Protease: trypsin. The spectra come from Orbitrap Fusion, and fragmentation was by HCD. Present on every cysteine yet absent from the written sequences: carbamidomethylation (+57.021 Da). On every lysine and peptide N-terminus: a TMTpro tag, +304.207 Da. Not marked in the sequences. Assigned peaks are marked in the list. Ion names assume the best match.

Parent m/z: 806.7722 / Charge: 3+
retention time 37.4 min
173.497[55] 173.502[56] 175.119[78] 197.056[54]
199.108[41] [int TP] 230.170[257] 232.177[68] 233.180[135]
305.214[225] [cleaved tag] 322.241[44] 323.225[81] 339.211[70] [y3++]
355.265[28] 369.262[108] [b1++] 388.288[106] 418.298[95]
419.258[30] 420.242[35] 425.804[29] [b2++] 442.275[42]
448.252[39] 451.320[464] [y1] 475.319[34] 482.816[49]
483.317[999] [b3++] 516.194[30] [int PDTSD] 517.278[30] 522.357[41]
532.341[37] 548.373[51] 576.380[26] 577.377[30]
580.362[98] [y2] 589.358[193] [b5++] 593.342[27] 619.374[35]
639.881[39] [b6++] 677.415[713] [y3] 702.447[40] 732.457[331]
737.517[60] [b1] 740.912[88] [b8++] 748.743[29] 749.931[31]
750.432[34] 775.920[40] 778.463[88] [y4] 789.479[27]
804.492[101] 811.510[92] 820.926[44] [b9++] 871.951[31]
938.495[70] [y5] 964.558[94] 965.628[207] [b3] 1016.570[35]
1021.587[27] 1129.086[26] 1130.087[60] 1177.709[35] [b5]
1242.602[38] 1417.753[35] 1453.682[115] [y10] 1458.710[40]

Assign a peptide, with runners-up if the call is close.
KLDPDTSDCTPEK
Confidence: very high, 99%